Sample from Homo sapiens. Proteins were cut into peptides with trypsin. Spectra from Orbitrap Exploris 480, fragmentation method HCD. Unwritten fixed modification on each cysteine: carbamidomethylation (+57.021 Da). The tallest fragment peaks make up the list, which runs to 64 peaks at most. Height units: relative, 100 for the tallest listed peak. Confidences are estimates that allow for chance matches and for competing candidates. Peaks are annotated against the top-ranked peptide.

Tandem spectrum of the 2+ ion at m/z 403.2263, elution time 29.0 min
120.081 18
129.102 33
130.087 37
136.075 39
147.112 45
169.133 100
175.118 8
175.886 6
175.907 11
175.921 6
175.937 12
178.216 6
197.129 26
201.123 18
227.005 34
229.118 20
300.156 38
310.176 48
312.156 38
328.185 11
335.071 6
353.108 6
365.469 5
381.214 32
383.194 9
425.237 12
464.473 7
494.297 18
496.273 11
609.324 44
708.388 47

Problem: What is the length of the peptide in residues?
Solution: 7 amino acid residues.

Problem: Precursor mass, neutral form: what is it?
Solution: Using (m/z − 1.00728) × 2, the mass is 804.438 Da.

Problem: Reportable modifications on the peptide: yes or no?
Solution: Negative.

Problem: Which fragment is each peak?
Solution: y1 +K 147.112, y2 +Y 310.176, y3 +A 381.214, y4 +I 494.297, y5 +D 609.324, y6 +V 708.388, b2 +PV 197.129, b3 +D 312.156, b4 +I 425.237, b5 +A 496.273, y1-H2O 129.102, y1-NH3 130.087, a2 169.133, internal DI-CO 201.123, internal DI 229.118, internal DIA 300.156, internal VDI 328.185, Y immonium 136.075

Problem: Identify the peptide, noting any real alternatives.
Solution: PVDIAYK (99%)

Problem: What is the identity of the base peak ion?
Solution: Peak at m/z 169.133, assigned a2: the first 2 residues (PV), charge 1+, minus CO.

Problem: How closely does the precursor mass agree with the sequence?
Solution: The theoretical value, m/z 403.2264, yields a relative error of -0.1 ppm.

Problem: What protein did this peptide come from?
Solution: Desmoplakin (DSP, P15924), residues 2387 to 2393.

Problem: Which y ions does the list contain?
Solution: y1, y2, y3, y4, y5 and y6.